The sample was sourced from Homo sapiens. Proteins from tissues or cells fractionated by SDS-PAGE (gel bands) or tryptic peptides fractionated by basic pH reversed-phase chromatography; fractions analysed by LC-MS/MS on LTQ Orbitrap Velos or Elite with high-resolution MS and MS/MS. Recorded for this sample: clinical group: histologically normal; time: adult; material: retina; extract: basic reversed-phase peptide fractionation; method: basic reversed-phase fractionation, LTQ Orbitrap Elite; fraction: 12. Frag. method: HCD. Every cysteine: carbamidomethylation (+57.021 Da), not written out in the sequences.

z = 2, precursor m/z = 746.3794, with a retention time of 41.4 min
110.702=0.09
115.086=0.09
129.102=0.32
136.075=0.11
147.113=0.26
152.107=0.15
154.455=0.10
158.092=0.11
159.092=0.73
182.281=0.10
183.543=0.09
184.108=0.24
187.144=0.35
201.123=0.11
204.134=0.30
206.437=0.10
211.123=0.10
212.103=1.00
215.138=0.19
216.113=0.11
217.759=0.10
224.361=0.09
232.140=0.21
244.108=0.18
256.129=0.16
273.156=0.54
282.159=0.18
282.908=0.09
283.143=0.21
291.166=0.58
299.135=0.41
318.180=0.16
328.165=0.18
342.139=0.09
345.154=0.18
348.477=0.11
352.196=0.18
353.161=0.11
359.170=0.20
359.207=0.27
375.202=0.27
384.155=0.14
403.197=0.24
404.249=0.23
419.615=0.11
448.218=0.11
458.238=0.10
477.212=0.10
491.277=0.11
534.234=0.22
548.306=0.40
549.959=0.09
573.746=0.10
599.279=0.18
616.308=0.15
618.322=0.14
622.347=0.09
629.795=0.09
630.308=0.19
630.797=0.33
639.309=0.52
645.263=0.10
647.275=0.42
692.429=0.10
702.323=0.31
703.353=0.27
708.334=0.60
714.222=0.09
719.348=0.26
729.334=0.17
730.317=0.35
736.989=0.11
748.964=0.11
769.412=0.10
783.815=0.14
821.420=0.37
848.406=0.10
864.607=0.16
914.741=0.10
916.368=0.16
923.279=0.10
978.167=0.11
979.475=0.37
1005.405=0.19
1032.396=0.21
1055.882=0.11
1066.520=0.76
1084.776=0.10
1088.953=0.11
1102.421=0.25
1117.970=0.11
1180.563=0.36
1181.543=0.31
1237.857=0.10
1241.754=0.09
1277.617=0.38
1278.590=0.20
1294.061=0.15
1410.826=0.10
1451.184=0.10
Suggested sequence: LTPNSGTLCGSLSGK
Confidence: confident
Mods: only the fixed ones
Elemental formula: C61H106N18O23S
Calculated monoisotopic mass: 1490.7399 Da
Error: +2.9 ppm
Matched intensity: 36%
Backbone bonds with an ion: 12 of 14
Precursor neutral mass: 1490.744 Da
Ion assignments:
1066.520: y11+
708.334: y7+
291.166: y3+
273.156: y3-H2O+
639.309: y13++
299.135: internal PNS
548.306: y6+
1277.617: y13+
979.475: y10+
821.420: y8+
1180.563: y12+
187.144: a2+
630.797: y13-NH3++
129.102: y1-H2O+
204.134: y2+
147.113: y1+
404.249: y4+
630.308: y13-H2O++
215.138: b2+
491.277: y5+